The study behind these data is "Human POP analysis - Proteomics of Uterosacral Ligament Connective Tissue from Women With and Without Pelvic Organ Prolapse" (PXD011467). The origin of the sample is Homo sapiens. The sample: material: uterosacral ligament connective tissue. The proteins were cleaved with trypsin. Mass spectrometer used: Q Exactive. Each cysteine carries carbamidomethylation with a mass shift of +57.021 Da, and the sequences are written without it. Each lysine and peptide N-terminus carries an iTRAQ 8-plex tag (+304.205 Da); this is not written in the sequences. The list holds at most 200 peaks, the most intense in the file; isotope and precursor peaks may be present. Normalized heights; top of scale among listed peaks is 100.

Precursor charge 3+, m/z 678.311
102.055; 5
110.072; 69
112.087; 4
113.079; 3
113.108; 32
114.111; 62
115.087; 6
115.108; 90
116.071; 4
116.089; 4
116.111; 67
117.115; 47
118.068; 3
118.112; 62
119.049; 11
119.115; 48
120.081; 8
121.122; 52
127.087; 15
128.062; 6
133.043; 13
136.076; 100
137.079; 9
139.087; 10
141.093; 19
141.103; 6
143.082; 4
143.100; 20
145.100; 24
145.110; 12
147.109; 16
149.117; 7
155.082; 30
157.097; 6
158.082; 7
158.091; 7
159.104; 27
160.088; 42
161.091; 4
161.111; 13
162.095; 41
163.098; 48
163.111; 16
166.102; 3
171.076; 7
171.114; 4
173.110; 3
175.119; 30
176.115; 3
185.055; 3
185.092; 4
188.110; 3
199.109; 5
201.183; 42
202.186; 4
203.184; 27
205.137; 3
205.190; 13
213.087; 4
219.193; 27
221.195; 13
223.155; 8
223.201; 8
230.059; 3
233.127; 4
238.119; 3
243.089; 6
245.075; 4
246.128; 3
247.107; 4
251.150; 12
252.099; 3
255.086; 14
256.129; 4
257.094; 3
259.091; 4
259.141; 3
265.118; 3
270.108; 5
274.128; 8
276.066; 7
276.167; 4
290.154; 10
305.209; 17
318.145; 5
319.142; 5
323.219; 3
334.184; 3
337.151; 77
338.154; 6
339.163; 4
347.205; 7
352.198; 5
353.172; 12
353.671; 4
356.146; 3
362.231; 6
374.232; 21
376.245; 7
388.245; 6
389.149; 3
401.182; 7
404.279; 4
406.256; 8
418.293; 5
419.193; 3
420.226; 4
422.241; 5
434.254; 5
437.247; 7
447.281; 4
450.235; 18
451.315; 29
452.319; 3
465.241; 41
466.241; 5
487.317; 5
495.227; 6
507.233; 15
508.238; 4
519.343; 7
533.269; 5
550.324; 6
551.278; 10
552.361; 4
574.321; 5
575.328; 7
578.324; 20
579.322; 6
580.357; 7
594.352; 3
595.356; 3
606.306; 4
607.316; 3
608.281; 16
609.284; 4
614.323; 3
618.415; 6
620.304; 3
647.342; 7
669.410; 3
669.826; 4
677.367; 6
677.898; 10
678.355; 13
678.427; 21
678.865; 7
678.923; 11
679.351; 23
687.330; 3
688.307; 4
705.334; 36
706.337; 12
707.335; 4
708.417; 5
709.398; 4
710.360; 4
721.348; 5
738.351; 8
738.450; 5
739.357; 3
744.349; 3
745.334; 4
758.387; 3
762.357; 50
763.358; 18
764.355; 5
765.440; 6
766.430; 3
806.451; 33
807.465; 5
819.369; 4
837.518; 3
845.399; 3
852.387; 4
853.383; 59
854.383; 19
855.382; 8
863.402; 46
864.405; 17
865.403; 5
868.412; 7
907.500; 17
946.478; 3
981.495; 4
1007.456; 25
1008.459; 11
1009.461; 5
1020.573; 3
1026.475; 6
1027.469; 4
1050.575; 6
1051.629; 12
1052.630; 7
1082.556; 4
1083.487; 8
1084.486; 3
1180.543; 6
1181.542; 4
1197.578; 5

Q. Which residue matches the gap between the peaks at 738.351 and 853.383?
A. Observed 115.032, residue mass 115.027, matched to aspartate (D).

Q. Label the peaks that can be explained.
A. 112.087 = Imm-R-NH3; 113.108 = reporter ion; 114.111 = reporter ion; 115.108 = reporter ion; 116.111 = reporter ion; 117.115 = reporter ion; 118.112 = reporter ion; 119.115 = reporter ion; 121.122 = reporter ion; 133.043 = Imm-C(cam); 136.076 = Imm-Y; 137.079 = Imm-Y M+1; 158.091 = y1-NH3; 175.119 = y1; 238.119 = int(TGP-H2O); 256.129 = int(TGP); 259.141 = y2-NH3; 270.108 = int(DPG); 276.167 = y2; 318.145 = int(PGY); 347.205 = y3; 353.172 = y6++; 353.671 = y6++ M+1; 389.149 = int(LCD); 419.193 = int(PGYT); 437.247 = a1; 465.241 = b1; 466.241 = b1 M+1; 507.233 = y4; 508.238 = y4 M+1; 550.324 = a2; 578.324 = b2; 579.322 = b2 M+1; 608.281 = y5; 609.284 = y5 M+1; 687.330 = y6-H2O; 688.307 = y6-NH3; 705.334 = y6; 706.337 = y6 M+1; 707.335 = y6 M+2; 710.360 = a3; 738.351 = b3; 739.357 = b3 M+1; 744.349 = y7-H2O; 745.334 = y7-NH3; 762.357 = y7; 763.358 = y7 M+1; 764.355 = y7 M+2; 845.399 = y8-H2O; 853.383 = b4; 854.383 = b4 M+1; 855.382 = b4 M+2; 863.402 = y8; 864.405 = y8 M+1; 865.403 = y8 M+2; 1007.456 = b6; 1008.459 = b6 M+1; 1009.461 = b6 M+2; 1026.475 = y9; 1027.469 = y9 M+1; 1083.487 = y10; 1084.486 = y10 M+1; 1180.543 = y11; 1181.542 = y11 M+1

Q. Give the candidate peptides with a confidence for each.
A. CLCDPGYTGPTCATR (firm)

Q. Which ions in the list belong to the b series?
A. b1, b2, b3, b4 and b6.

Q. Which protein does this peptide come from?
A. Tenascin-X (TNXB, P22105), residues 636 to 650.

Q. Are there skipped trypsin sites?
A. None were missed.